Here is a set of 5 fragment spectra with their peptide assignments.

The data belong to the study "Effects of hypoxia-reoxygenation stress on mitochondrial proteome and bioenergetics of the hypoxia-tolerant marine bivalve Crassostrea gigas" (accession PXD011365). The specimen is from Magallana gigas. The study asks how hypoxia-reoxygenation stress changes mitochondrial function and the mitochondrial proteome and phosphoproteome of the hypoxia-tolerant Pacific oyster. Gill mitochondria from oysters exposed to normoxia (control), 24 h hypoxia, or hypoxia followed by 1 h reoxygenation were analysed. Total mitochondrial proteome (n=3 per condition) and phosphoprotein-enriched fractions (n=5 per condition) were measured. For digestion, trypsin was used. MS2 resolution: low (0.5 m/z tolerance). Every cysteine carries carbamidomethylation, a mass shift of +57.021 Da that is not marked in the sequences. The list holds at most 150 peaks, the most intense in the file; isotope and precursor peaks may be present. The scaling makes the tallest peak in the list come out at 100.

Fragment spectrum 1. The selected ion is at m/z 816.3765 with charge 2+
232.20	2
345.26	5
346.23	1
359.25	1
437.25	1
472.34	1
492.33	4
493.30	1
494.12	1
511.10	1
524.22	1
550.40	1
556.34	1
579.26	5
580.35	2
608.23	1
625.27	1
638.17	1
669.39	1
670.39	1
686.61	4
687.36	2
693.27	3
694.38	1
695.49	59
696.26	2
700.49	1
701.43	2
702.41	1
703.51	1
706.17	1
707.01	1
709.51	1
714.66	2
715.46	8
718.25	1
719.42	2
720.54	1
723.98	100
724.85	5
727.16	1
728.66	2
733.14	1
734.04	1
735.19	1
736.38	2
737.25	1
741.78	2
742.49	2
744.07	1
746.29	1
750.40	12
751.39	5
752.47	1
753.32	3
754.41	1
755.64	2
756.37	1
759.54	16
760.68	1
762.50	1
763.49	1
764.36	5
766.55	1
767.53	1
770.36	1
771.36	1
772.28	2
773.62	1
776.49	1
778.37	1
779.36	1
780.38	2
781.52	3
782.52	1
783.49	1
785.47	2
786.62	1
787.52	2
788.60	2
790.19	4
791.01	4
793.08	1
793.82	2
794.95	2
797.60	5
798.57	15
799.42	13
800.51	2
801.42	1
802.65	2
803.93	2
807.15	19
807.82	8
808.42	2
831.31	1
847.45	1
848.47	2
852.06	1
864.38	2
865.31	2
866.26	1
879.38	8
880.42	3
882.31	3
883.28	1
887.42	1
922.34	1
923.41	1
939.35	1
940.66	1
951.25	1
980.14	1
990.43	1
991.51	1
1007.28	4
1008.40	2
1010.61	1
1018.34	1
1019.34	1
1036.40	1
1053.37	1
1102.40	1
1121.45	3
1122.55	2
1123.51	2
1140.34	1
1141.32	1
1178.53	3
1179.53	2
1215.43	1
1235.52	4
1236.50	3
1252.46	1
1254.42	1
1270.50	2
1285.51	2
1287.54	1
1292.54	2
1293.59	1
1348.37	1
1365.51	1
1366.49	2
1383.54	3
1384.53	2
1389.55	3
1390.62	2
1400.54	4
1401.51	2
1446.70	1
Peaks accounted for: y(15)²⁺ (723.98) | y(14)²⁺ (695.49) | parent-H2O²⁺ (807.15) | y(16)²⁺ (759.54) | y(7) (750.40) | y(8) (879.38) | y(5) (579.26) | y(3) (345.26) | y(7)+i (751.39) | y(4) (492.33) | y(12) (1235.52) | b(15) (1400.54) | y(11) (1178.53) | y(14) (1389.55) | b(15)-NH3 (1383.54) | b(10) (882.31) | y(6) (693.27) | y(10) (1121.45) | y(8)+i (880.42) | b(9) (753.32) | y(12)+i (1236.50) | b(15)+i (1401.51) | b(9)-NH3 (736.38) | b(10)-NH3 (865.31) | y(5)+i (580.35) | b(15)-NH3+i (1384.53) | y(11)+i (1179.53) | y(14)+i (1390.62) | y(6)+i (694.38) | b(10)-NH3+i (866.26) | b(10)+i (883.28) | b(9)+i (754.41) | b(9)-NH3+i (737.25) | y(4)+i (493.30)
Leading candidate: NAGPGGGNQEGNSFIGR, confident, 99%
PTMs: none
Precursor neutral mass: 1630.738 Da

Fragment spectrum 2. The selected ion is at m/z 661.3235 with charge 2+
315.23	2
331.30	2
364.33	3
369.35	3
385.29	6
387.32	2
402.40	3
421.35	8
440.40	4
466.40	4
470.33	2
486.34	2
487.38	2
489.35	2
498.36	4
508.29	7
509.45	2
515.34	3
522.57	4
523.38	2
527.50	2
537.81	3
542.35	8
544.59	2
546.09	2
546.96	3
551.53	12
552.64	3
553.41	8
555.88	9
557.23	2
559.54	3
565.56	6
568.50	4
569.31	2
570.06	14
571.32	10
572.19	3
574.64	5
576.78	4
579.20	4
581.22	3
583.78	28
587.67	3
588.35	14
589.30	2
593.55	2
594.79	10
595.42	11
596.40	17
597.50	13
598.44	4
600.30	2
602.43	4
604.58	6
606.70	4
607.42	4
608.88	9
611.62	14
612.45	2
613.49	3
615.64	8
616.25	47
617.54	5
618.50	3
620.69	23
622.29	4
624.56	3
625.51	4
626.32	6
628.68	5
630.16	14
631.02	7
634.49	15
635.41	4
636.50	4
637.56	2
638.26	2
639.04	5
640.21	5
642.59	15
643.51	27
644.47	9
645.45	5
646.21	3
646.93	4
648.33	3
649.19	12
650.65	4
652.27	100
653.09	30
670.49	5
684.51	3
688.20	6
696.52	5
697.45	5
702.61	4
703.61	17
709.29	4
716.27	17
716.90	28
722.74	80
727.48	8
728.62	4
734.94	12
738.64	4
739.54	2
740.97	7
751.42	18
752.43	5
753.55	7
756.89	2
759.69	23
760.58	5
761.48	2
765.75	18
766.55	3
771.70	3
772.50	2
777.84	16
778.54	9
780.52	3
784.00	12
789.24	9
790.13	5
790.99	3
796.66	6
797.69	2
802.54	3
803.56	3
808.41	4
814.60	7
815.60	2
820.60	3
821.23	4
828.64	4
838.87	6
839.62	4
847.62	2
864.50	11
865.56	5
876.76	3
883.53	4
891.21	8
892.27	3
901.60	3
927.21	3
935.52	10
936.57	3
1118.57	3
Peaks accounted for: y(8) (751.42) | y(6) (595.42) | y(9) (864.50) | y(10) (935.52) | b(6) (571.32) | b(8) (727.48) | b(6)-H2O (553.41) | y(5) (508.29) | y(8)+i (752.43) | y(9)+i (865.56) | b(8)+i (728.62) | y(10)+i (936.57) | b(6)+i (572.19) | y(5)+i (509.45)
Leading candidate: GETVALVGSSGCGK, confident, 99%
PTMs: only the fixed ones
Precursor neutral mass: 1320.632 Da

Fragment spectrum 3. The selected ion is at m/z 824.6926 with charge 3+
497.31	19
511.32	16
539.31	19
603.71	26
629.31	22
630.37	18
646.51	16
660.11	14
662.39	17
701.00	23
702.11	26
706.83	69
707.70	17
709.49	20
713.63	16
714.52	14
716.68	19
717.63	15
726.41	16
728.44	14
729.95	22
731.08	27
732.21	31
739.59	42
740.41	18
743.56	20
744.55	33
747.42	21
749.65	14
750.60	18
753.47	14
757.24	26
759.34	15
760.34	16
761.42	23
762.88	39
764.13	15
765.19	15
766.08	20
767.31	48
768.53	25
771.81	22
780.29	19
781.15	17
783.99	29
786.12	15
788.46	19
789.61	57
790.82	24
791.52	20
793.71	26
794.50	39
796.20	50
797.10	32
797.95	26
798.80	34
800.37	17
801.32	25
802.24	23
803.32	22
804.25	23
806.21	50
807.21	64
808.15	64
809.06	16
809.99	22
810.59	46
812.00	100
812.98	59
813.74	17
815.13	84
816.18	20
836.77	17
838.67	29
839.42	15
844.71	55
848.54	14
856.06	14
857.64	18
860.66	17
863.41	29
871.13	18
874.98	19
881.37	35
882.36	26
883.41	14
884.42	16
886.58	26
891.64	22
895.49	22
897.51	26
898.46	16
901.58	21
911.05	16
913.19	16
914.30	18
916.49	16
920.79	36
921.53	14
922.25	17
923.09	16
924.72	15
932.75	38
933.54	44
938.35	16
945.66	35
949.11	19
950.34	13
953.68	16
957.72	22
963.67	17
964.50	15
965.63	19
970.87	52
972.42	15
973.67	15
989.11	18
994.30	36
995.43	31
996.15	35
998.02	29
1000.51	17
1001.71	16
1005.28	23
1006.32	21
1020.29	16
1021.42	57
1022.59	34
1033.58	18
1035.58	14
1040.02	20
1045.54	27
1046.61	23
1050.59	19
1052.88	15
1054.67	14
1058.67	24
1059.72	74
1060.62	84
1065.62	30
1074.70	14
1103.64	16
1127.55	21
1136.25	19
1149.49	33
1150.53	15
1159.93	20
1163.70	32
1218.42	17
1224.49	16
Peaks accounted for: y(9) (1021.42) | y(14)²⁺ (796.20) | b(8) (994.30) | b(7) (881.37) | y(9)+i (1022.59) | y(10) (1149.49) | b(20)²⁺ (1163.70) | b(18)²⁺ (1065.62) | y(7) (747.42) | b(10) (1224.49) | y(10)+i (1150.53) | y(18)²⁺ (1054.67)
Leading candidate: NSYCDLQITEVQNCSDDSPVK, probable, 90%
PTMs: only the fixed ones
Precursor neutral mass: 2471.056 Da

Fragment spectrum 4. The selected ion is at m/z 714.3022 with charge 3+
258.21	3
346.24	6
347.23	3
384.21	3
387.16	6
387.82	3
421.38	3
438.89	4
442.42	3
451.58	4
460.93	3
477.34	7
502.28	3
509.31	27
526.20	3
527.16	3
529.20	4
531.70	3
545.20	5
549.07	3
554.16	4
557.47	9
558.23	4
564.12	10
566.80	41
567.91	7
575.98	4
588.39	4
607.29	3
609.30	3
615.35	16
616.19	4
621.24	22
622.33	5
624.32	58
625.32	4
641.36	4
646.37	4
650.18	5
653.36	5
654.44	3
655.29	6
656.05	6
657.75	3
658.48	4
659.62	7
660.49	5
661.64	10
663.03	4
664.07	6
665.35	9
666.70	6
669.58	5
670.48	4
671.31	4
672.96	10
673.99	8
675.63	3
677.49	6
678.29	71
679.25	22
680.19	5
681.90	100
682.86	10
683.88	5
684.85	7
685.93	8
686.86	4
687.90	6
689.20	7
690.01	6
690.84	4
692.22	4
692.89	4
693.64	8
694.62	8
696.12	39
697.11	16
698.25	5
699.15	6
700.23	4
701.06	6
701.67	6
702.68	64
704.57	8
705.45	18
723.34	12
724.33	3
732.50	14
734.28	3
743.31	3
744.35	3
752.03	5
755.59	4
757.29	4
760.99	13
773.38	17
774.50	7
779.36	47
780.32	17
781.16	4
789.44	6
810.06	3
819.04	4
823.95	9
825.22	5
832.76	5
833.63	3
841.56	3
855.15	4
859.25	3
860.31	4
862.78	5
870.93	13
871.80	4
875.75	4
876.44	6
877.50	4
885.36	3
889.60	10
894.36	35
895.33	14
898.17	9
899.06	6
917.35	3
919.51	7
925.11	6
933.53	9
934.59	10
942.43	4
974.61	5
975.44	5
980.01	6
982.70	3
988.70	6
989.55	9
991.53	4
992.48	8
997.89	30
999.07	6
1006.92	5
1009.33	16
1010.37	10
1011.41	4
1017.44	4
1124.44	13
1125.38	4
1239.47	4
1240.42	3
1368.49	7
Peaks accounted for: b(12)²⁺ (681.90) | y(7) (678.29) | b(11)²⁺ (624.32) | y(8) (779.36) | b(10)²⁺ (566.80) | y(9) (894.36) | b(19)²⁺ (997.89) | b(9)²⁺ (509.31) | y(7)+i (679.25) | y(6) (621.24) | b(7) (773.38) | y(8)+i (780.32) | y(10) (1009.33) | b(11)-H2O²⁺ (615.35) | y(9)+i (895.33) | b(13)²⁺ (732.50) | y(11) (1124.44) | b(14)²⁺ (760.99) | y(16)²⁺ (870.93) | b(13)-H2O²⁺ (723.34) | y(5) (564.12) | b(12)-H2O²⁺ (672.96) | y(10)+i (1010.37) | y(18)³⁺ (661.64) | b(16)-H2O²⁺ (823.95) | b(17)²⁺ (898.17) | b(7)+i (774.50) | y(13) (1368.49) | y(3) (346.24) | y(6)+i (622.33) | y(11)+i (1125.38) | b(5) (529.20) | y(12) (1239.47) | b(9) (1017.44) | y(12)+i (1240.42)
Leading candidate: SANKKEDEDDDDTGGSMAQK, confident, 99%
PTMs: none
Precursor neutral mass: 2139.885 Da

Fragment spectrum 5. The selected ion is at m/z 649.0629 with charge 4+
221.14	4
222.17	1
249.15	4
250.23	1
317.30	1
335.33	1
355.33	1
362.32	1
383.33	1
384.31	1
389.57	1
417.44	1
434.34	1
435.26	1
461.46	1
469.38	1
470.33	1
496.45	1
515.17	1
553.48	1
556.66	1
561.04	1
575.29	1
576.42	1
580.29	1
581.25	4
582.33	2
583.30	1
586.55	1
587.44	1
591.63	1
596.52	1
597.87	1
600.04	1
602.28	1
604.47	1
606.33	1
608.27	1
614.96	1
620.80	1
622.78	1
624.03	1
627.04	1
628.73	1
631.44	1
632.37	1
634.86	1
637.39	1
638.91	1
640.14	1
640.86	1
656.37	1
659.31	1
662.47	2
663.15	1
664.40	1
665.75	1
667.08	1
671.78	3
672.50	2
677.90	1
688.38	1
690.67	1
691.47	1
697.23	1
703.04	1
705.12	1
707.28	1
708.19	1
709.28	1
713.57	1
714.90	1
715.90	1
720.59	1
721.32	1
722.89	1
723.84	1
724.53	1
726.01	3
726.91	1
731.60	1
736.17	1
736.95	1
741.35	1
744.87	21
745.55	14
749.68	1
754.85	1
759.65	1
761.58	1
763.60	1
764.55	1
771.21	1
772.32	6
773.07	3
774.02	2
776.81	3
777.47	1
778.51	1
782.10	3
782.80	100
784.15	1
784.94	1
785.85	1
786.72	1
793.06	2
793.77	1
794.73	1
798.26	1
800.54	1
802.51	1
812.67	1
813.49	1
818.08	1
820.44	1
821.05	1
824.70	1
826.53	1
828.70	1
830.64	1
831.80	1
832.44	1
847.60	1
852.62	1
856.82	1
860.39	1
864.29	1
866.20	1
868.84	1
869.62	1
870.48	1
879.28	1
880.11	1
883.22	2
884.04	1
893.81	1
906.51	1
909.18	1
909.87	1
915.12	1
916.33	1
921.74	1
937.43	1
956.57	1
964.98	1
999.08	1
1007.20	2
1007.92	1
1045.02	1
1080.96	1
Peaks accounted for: y(20)³⁺ (782.80) | y(19)³⁺ (744.87) | y(4) (581.25) | a(2) (221.14) | b(2) (249.15) | y(18)³⁺ (726.01) | b(18)³⁺ (671.78) | y(5)-H2O (662.47) | b(18)²⁺ (1007.20) | y(4)+i (582.33)
Leading candidate: TFIGSVSDFIIHHSDCPVFVCR, probable, 90%
PTMs: only the fixed ones
Precursor neutral mass: 2592.222 Da